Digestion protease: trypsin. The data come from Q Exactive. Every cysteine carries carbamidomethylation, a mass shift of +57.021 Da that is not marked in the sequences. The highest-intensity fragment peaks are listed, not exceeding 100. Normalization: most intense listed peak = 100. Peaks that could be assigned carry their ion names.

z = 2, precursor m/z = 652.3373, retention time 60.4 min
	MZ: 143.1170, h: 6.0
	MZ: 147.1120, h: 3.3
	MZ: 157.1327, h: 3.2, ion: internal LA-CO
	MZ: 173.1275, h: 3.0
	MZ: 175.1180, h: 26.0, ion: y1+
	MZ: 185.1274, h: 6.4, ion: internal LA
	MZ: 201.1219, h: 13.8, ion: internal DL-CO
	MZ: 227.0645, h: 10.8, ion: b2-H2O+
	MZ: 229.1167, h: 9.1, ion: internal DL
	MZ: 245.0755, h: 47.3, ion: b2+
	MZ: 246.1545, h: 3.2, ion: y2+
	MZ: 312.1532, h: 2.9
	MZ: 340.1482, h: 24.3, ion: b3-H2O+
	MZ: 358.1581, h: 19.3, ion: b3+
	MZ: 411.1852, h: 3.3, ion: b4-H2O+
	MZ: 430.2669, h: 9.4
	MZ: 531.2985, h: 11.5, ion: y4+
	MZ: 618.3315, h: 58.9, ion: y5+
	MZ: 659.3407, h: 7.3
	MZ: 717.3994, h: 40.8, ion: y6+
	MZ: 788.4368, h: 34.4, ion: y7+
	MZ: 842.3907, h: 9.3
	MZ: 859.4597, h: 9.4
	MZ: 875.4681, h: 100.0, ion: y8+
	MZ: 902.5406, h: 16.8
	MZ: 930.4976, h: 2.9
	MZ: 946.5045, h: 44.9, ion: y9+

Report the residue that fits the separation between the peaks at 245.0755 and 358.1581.
Observed difference: 113.0826. Matching residue: leucine or isoleucine (L/I). Residue mass: 113.0841.

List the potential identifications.
1. EDLASAVSWVAR, 99%

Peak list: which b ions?
b2 and b3.